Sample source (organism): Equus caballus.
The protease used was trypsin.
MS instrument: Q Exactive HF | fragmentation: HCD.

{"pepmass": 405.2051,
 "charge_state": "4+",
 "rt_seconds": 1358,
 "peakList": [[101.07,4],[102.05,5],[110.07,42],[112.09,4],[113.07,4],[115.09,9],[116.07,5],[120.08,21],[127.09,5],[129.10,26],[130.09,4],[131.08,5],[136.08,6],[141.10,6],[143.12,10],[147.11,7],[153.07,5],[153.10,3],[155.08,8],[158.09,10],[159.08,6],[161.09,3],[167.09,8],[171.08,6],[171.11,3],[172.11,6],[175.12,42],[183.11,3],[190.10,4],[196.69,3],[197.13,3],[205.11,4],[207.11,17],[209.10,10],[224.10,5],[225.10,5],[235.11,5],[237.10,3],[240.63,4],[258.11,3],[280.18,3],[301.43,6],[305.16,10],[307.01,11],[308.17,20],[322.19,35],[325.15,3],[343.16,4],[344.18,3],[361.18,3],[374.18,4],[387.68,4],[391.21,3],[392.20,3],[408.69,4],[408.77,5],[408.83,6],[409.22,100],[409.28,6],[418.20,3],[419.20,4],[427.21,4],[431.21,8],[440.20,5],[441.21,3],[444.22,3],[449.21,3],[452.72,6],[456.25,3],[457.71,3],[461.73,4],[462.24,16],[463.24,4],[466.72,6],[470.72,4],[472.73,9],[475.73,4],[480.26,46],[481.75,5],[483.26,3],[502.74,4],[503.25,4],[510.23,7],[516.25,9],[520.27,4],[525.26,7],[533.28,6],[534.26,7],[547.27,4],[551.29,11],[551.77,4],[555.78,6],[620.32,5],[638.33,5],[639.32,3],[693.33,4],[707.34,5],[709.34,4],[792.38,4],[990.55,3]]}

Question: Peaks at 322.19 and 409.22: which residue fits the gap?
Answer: The residue mass of serine (S) is 87.03, which matches the gap of 87.03.

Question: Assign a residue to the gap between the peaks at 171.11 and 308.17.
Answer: Difference 137.06, in line with histidine (H) (residue mass 137.06).

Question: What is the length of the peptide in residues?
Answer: Length: 16 residues.

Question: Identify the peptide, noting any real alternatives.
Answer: VAHSDKPGSTSAASFR - 99%

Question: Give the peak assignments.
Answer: 175.12 [y1], 322.19 [y2], 409.22 [y3], 205.11 [y3^2], 480.26 [y4], 240.63 [y4^2], 551.29 [y5], 171.11 [b2], 308.17 [b3], 510.23 [b5], 534.26 [b11^2], 158.09 [y1-NH3], 305.16 [y2-NH3], 391.21 [y3-H2O], 392.20 [y3-NH3], 462.24 [y4-H2O], 533.28 [y5-H2O], 361.18 [y7-H2O^2], 153.10 [b2-H2O], 620.32 [b6-H2O], 525.26 [b11-H2O^2], 143.12 [a2], 280.18 [a3], 127.09 [int(PG-CO)], 131.08 [int(SA-CO)], 155.08 [int(PG)], 159.08 [int(SA)], 207.11 [int(SF-CO)], 209.10 [int(AH)], 225.10 [int(HS)], 235.11 [int(SF)], 343.16 [int(PGST)], 110.07 [Imm-H], 112.09 [Imm-R-NH3], 120.08 [Imm-F]

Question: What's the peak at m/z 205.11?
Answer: The ion y3^2 accounts for m/z 205.11: the last 3 residues (SFR), charge 2+.

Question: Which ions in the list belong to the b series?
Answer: b2, b3, b5 and b11.

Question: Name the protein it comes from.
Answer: Vesicle-associated membrane protein-associated protein A (VAPA, A0A3Q2H6V0), residues 277 to 292; number of other genes with the same peptide: 1.

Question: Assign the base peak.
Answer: The peak at m/z 409.22 comes from y3, that is, the last 3 residues (SFR), charge 1+.